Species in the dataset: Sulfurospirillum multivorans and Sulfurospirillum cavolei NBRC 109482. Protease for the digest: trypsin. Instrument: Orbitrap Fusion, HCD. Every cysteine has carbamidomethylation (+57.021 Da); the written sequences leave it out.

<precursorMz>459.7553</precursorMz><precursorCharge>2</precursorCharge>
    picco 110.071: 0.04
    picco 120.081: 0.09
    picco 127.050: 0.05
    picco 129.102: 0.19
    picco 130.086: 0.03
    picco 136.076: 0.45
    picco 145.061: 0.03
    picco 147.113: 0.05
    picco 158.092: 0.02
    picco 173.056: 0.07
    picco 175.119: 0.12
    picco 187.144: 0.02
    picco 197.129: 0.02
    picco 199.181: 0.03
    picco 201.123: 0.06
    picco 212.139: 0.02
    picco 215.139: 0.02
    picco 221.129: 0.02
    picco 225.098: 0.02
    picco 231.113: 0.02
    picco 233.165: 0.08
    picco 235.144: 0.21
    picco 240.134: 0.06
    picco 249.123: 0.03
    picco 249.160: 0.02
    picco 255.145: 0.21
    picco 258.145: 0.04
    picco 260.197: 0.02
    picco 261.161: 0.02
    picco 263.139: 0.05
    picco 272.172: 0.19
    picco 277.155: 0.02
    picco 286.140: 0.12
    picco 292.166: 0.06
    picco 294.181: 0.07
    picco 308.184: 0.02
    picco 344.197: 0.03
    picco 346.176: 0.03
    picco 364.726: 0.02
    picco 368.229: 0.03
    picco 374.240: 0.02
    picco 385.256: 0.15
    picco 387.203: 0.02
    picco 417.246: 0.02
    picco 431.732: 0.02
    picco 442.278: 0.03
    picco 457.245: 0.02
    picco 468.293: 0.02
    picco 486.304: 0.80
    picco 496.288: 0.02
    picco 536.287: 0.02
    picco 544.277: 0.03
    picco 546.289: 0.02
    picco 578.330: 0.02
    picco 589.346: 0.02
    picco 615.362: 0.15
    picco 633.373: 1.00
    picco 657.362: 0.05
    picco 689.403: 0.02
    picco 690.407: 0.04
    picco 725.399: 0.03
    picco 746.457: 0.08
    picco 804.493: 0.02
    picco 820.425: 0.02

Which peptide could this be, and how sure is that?
GDIFTLPR
Confidence in the match: 0.99

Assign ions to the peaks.
ion	m/z
F immonium	120.081
a2	145.061
y1-NH3	158.092
b2	173.056
y1	175.119
internal-TL-CO	187.144
internal-TL-H2O	197.129
internal-TL	215.139
internal-FT-CO	221.129
internal-FT-H2O	231.113
internal-IF-CO	233.165
y4-NH3++	235.144
internal-FT	249.123
y2-NH3	255.145
a3	258.145
internal-IF	261.161
y2	272.172
b3	286.140
y5-H2O++	308.184
y6-H2O++	364.726
y3-NH3	368.229
y3	385.256
y4-H2O	468.293
y4	486.304
y5-H2O	615.362
y5	633.373
y6	746.457

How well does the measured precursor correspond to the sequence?
We calculate m/z 459.7558, so the error is -1.1 ppm.